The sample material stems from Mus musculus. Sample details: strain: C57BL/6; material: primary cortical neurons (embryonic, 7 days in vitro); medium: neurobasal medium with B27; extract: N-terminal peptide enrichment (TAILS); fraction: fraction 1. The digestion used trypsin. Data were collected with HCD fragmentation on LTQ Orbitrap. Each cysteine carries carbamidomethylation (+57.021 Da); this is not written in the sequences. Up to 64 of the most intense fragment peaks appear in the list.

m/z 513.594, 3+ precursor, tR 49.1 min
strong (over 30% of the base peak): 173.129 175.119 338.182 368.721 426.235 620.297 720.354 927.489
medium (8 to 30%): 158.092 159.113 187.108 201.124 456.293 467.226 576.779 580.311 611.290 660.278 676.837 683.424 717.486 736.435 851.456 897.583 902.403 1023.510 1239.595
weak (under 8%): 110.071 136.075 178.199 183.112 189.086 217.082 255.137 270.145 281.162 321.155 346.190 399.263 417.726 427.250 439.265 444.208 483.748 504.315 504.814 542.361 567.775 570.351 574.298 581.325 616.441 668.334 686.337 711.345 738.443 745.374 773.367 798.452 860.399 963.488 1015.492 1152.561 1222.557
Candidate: VSISEGDDK[+28.0313]IEYR, high
Modifications: dimethylation on K9; Elemental formula: C66H107N17O25; Calculated monoisotopic mass: 1537.7624 Da; Share of listed intensity explained: 75%; Bond coverage: 12 of 12; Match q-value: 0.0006; Protein: rRNA 2'-O-methyltransferase fibrillarin (Fbl, P35550); Protein positions: 129-141; Protein's organism: Mus musculus; Measured neutral mass: 1537.760 Da
Fragment ions:
136.075	immonium Y
158.092	y1-NH3+
159.113	a2+
173.129	int(SI-CO)
175.119	y1+
183.112	int(SI-H2O)
187.108	b2+
189.086	int(SE-CO)
201.124	int(SI)
217.082	int(SE)
321.155	y2-NH3+
338.182	y2+
368.721	y5++
399.263	int(K[+28.0313]IE)
417.726	y6-NH3++
426.235	y6++
444.208	int(GDDK[+28.0313])
467.226	y3+
483.748	y7++
567.775	y9-H2O++
576.779	y9++
580.311	y4+
611.290	y10-H2O++
620.297	y10++
676.837	y11++
711.345	y12-H2O++
720.354	y12++
736.435	y5+
851.456	y6+
1023.510	y8+
1152.561	y9+
1222.557	y10-NH3+
1239.595	y10+